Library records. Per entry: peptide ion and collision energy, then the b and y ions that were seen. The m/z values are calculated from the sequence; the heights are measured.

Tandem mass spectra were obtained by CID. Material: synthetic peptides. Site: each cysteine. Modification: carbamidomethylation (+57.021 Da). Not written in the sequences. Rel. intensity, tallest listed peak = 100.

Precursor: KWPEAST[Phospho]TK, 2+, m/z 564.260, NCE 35
peak 248.160 / 8 (y2+)
peak 271.142 / 2 (b4++)
peak 315.182 / 23 (b2+)
peak 407.173 / 2 (y7++)
peak 412.234 / 2 (b3+)
peak 429.174 / 1 (y3+)
peak 500.213 / 34 (y8++)
peak 541.277 / 7 (b4+)
peak 587.244 / 8 (y5+)
peak 612.314 / 3 (b5+)
peak 699.346 / 3 (b6+)
peak 716.286 / 11 (y6+)
peak 813.339 / 100 (y7+)
peak 880.360 / 2 (b7+)
peak 981.408 / 6 (b8+)
peak 999.418 / 26 (y8+)

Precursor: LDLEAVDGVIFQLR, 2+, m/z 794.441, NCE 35
peak 288.203 / 8 (y2+)
peak 342.202 / 2 (b3+)
peak 416.262 / 19 (y3+)
peak 471.245 / 7 (b4+)
peak 542.282 / 16 (b5+)
peak 563.330 / 83 (y4+)
peak 623.843 / 6 (y11++)
peak 641.350 / 36 (b6+)
peak 676.414 / 77 (y5+)
peak 680.385 / 13 (y12++)
peak 756.377 / 29 (b7+)
peak 775.482 / 11 (y6+)
peak 813.399 / 9 (b8+)
peak 832.504 / 53 (y7+)
peak 912.467 / 48 (b9+)
peak 947.531 / 100 (y8+)
peak 1025.551 / 45 (b10+)
peak 1046.599 / 40 (y9+)
peak 1117.636 / 27 (y10+)
peak 1172.620 / 15 (b11+)
peak 1246.679 / 7 (y11+)
peak 1300.678 / 11 (b12+)
peak 1413.762 / 12 (b13+)

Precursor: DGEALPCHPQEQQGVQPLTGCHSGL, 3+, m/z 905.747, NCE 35
peak 302.098 / 1 (b3+)
peak 373.135 / 4 (b4+)
peak 413.214 / 2 (y4+)
peak 440.685 / 1 (b8++)
peak 471.229 / 3 (y9++)
peak 486.219 / 10 (b5+)
peak 535.258 / 2 (y10++)
peak 613.303 / 2 (y12++)
peak 630.266 / 6 (y6+)
peak 677.333 / 3 (y13++)
peak 731.314 / 8 (y7+)
peak 741.362 / 2 (y14++)
peak 743.303 / 1 (b7+)
peak 745.820 / 7 (b13++)
peak 774.331 / 5 (b14++)
peak 805.883 / 4 (y15++)
peak 823.865 / 26 (b15++)
peak 844.398 / 2 (y8+)
peak 869.912 / 4 (y16++)
peak 880.362 / 4 (b8+)
peak 887.894 / 45 (b16++)
peak 941.451 / 42 (y9+)
peak 986.968 / 3 (y18++)
peak 992.963 / 2 (b18++)
peak 1043.487 / 6 (b19++)
peak 1066.984 / 2 (y19++)
peak 1069.510 / 9 (y10+)
peak 1115.510 / 100 (y20++)
peak 1152.013 / 2 (b21++)
peak 1168.578 / 2 (y11+)
peak 1172.052 / 11 (y21++)
peak 1225.599 / 4 (y12+)
peak 1234.516 / 1 (b11+)
peak 1362.574 / 1 (b12+)
peak 1646.723 / 2 (b15+)

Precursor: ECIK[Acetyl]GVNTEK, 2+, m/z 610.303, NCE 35
peak 276.155 / 2 (y2+)
peak 290.081 / 3 (b2+)
peak 377.203 / 8 (y3+)
peak 403.165 / 3 (b3+)
peak 409.224 / 3 (y7++)
peak 465.766 / 9 (y8++)
peak 491.246 / 51 (y4+)
peak 545.782 / 3 (y9++)
peak 573.270 / 7 (b4+)
peak 590.314 / 5 (y5+)
peak 630.292 / 3 (b5+)
peak 647.336 / 100 (y6+)
peak 729.360 / 6 (b6+)
peak 817.441 / 31 (y7+)
peak 843.403 / 1 (b7+)
peak 930.525 / 8 (y8+)
peak 944.451 / 1 (b8+)
peak 1073.493 / 2 (b9+)